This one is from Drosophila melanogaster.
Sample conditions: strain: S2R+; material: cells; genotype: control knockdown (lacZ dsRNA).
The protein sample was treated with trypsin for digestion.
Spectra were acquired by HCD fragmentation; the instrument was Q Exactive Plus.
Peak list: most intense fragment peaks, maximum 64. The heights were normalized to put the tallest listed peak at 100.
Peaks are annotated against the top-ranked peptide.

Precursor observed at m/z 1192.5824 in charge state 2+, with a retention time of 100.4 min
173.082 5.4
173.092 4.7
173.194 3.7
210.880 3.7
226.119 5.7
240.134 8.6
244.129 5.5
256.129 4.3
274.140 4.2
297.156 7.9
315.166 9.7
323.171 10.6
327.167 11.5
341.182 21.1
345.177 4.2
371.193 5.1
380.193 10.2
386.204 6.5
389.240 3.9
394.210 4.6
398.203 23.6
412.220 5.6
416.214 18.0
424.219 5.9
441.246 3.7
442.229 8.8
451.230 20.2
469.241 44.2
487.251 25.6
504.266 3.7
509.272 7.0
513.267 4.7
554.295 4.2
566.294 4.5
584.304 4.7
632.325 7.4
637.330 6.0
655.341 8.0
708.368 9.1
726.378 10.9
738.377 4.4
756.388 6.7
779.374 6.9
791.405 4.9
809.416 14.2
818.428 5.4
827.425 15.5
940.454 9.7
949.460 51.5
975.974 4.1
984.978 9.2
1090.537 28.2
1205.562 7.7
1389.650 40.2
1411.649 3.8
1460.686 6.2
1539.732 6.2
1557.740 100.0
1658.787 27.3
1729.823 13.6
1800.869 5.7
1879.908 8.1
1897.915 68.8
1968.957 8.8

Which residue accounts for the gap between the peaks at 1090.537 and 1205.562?
Delta = 115.025; match: asparagine (N) with deamidation (residue mass 115.027).

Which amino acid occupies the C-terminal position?
Residue: lysine (K).

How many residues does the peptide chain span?
It has 25 residues.

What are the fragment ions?
* 389.240 = y_3
* 504.266 = y_4
* 632.325 = y_5
* 818.428 = y_7
* 1090.537 = y_10
* 1205.562 = y_11
* 1389.650 = y_13
* 1460.686 = y_14
* 1557.740 = y_15
* 779.374 = y_15²⁺
* 1658.787 = y_16
* 1729.823 = y_17
* 1800.869 = y_18
* 1897.915 = y_19
* 949.460 = y_19²⁺
* 1968.957 = y_20
* 984.978 = y_20²⁺
* 173.092 = b_2
* 274.140 = b_3
* 345.177 = b_4
* 416.214 = b_5
* 487.251 = b_6
* 584.304 = b_7
* 655.341 = b_8
* 726.378 = b_9
* 827.425 = b_10
* 1539.732 = y_15-H2O
* 1879.908 = y_19-H2O
* 940.454 = y_19-H2O²⁺
* 975.974 = y_20-H2O²⁺
* 256.129 = b_3-H2O
* 327.167 = b_4-H2O
* 398.203 = b_5-H2O
* 469.241 = b_6-H2O
* 566.294 = b_7-H2O
* 637.330 = b_8-H2O
* 708.368 = b_9-H2O
* 809.416 = b_10-H2O
* 226.119 = int ATA-H2O
* 240.134 = int AAP
* 244.129 = int ATA
* 297.156 = int QSV-H2O
* 315.166 = int QSV
* 341.182 = int PAAT
* 509.272 = int PAATPA

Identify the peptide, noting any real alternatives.
- TATAAAPAATPAPSN[Deamidated]GSQSVQDLEK - 99%

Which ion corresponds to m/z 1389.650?
Ion: y_13. m/z: 1389.650. Corresponds to the last 13 residues (PSNGSQSVQDLEK), charge 1+.